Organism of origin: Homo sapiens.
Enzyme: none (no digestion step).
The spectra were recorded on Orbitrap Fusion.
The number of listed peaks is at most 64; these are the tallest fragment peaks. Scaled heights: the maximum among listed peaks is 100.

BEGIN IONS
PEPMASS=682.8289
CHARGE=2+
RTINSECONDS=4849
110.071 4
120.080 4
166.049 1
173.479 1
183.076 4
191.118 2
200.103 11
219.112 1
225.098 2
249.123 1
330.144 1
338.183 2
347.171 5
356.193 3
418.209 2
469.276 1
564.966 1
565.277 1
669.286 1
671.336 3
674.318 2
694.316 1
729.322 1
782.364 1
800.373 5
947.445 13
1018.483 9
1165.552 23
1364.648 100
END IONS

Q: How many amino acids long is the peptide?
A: The peptide is 12 residues long.

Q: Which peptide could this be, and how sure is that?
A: AQFAFESDLHSL 99%

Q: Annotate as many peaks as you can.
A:
- immonium H, 110.071
- immonium F, 120.080
- b2-NH3, 183.076
- internal FA-CO, 191.118
- b2, 200.103
- internal FA, 219.112
- internal HS, 225.098
- b3-NH3, 330.144
- y3-H2O, 338.183
- b3, 347.171
- y3, 356.193
- b4, 418.209
- y4, 469.276
- b5, 565.277
- y6, 671.336
- precursor-NH3^2, 674.318
- b6, 694.316
- y7-H2O, 782.364
- y7, 800.373
- y8, 947.445
- y9, 1018.483
- y10, 1165.552
- precursor, 1364.648

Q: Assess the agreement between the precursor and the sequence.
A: Expected m/z 682.8277; deviation +1.8 ppm.

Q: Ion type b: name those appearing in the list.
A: b2, b3, b4, b5 and b6.